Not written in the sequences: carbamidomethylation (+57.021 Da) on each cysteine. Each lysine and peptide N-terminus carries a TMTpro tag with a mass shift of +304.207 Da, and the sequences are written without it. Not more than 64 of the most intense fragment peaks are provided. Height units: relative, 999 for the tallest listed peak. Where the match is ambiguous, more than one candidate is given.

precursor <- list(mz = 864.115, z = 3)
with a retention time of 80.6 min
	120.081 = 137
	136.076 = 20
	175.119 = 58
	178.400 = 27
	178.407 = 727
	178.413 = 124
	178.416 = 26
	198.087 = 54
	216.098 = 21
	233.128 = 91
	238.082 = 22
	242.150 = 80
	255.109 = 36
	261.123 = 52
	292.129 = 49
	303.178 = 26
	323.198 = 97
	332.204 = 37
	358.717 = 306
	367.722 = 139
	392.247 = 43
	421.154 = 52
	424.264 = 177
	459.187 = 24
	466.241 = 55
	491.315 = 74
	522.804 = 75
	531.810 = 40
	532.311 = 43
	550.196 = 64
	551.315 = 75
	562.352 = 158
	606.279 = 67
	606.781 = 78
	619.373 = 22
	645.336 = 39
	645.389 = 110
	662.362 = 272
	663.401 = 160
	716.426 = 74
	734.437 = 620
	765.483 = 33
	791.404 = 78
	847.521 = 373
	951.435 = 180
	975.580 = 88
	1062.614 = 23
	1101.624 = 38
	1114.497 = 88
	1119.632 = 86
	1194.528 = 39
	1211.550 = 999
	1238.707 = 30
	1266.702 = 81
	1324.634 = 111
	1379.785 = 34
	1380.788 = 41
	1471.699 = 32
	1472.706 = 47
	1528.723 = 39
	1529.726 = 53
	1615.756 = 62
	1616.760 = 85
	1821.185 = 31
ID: SVATALQSGFLPYCEPVYQR, 99%
Modified residues: only the fixed ones; Formula: C111[13C]7H181N27[15N]2O34S; Neutral mass: 2589.323 Da; Termini: one end was not made by the enzyme; Residues whose order the peaks leave open: P16-V17
Explained peaks:
	120.081 = 137 (imm. F)
	136.076 = 20 (imm. Y)
	175.119 = 58 (y1)
	178.400 = 27 (unknown)
	178.407 = 727 (unknown)
	178.413 = 124 (unknown)
	178.416 = 26 (unknown)
	198.087 = 54 (QS-H2O internal)
	216.098 = 21 (QS internal)
	233.128 = 91 (PY-CO internal)
	238.082 = 22 (unknown)
	242.150 = 80 (LQ internal)
	255.109 = 36 (unknown)
	261.123 = 52 (PY internal)
	292.129 = 49 (YQ internal)
	303.178 = 26 (y2)
	323.198 = 97 (unknown)
	332.204 = 37 (unknown)
	358.717 = 306 (unknown)
	367.722 = 139 (unknown)
	392.247 = 43 (b1)
	421.154 = 52 (PYC internal)
	424.264 = 177 (unknown)
	459.187 = 24 (unknown)
	466.241 = 55 (y3)
	491.315 = 74 (b2)
	522.804 = 75 (unknown)
	531.810 = 40 (unknown)
	532.311 = 43 (unknown)
	550.196 = 64 (PYCE internal)
	551.315 = 75 (unknown)
	562.352 = 158 (b3)
	606.279 = 67 (y9++)
	606.781 = 78 (y9++ iso1)
	619.373 = 22 (unknown)
	645.336 = 39 (y5-NH3)
	645.389 = 110 (b4-H2O)
	662.362 = 272 (y5)
	663.401 = 160 (b4)
	716.426 = 74 (b5-H2O)
	734.437 = 620 (b5)
	765.483 = 33 (unknown)
	791.404 = 78 (y6)
	847.521 = 373 (b6)
	951.435 = 180 (y7)
	975.580 = 88 (b7)
	1062.614 = 23 (b8)
	1101.624 = 38 (b9-H2O)
	1114.497 = 88 (y8)
	1119.632 = 86 (b9)
	1194.528 = 39 (y9-NH3)
	1211.550 = 999 (y9)
	1238.707 = 30 (a10)
	1266.702 = 81 (b10)
	1324.634 = 111 (y10)
	1379.785 = 34 (b11)
	1380.788 = 41 (b11 iso1)
	1471.699 = 32 (y11)
	1472.706 = 47 (y11 iso1)
	1528.723 = 39 (y12)
	1529.726 = 53 (y12 iso1)
	1615.756 = 62 (y13)
	1616.760 = 85 (y13 iso1)
	1821.185 = 31 (unknown)

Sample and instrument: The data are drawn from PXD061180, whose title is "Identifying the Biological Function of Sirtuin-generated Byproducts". The sample comes from Homo sapiens. Conditions of this sample: strain: HCT116; material: cell lysate; extract: soluble fraction after 48-58 °C heat gradient; multiplexed treatments: water control, O-acetyl-ADP-ribose, ADP-ribose, nicotinamide, NAD, AMP (1 mM each). Enzyme used for proteolysis: trypsin. The instrument in this experiment was Orbitrap Fusion Lumos; ions were fragmented by HCD.